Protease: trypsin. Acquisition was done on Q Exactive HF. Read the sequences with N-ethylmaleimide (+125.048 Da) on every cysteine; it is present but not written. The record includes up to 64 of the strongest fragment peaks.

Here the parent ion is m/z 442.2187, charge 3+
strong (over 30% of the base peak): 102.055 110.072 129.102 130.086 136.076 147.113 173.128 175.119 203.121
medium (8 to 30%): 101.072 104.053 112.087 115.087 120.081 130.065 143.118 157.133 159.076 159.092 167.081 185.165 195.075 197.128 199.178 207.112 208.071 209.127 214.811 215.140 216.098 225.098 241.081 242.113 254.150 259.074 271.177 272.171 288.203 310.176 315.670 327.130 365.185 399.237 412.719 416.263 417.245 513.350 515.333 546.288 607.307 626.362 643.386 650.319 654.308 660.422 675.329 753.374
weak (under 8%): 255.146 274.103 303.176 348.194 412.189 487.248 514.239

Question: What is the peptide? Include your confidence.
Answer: KAASEYEEEIR
Est. probability: 99%

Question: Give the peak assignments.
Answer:
102.055  imm. E
112.087  imm. R-17
136.076  imm. Y
175.119  y1
209.127  y3(2+)
254.150  b3-17
271.177  b3
288.203  y2
399.237  y3-18
417.245  y3
487.248  b5
546.288  y4
650.319  b6
675.329  y5

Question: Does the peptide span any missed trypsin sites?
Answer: Cleavage did not occur after K1; the total is 1.

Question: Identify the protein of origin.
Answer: Sarcolemmal membrane-associated protein (Slmap, P0C219), residues 649 to 659.

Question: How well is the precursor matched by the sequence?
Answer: Calculation gives m/z 442.2175, hence an error of +2.7 ppm.

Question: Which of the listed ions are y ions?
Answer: y1, y2, y3, y4 and y5.